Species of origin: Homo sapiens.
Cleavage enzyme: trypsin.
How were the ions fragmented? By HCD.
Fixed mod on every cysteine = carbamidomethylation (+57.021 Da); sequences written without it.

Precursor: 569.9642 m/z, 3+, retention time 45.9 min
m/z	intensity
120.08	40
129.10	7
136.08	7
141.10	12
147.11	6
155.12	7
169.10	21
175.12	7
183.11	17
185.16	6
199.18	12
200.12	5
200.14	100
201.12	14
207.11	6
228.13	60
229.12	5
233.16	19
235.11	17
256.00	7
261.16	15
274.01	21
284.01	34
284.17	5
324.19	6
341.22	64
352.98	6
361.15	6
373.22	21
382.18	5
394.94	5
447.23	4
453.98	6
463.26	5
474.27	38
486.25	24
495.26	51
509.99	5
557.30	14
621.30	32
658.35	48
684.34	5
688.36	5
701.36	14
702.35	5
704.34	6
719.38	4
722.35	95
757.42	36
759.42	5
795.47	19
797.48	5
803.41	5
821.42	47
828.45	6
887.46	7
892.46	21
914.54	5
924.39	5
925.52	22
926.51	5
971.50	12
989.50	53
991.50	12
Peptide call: NLLFSGSPAVTM(+15.99)TPTR
Posterior probability: 0.99
Close rivals: none found
Calculated mass: 1706.8662 Da | Precursor error: +2.7 ppm | Matched intensity: 80% | Protein: Rho GTPase-activating protein 19 (ARHGAP19, Q14CB8) | Taxon: Homo sapiens | Neutral mass: 1706.871 Da
Peak annotations: a2 (200.14), y6 (722.35), b3 (341.22), b2 (228.13), y9 (989.50), y9 2+ (495.26), y6-CH4SO (658.35), y7 (821.42), imm F (120.08), y4 (474.27), y7-CH4SO (757.42), y5 (621.30), y9-H2O 2+ (486.25), y3 (373.22), y8 (892.46), internal PA (169.10), internal LF-CO (233.16), internal VT-H2O (183.11), internal FS (235.11), internal LF (261.16), internal VT (201.12), b5-H2O (557.30), b7-H2O (701.36), y9-H2O (971.50), internal PA-CO (141.10), y1 (175.12), b9 (887.46), b3-NH3 (324.19), y8-CH4SO (828.45), internal FS-CO (207.11), y6-H2O (704.34), y9-CH4SO 2+ (463.26), y13 2+ (684.34), y7-H2O (803.41), b7-NH3 (702.35), b7 (719.38)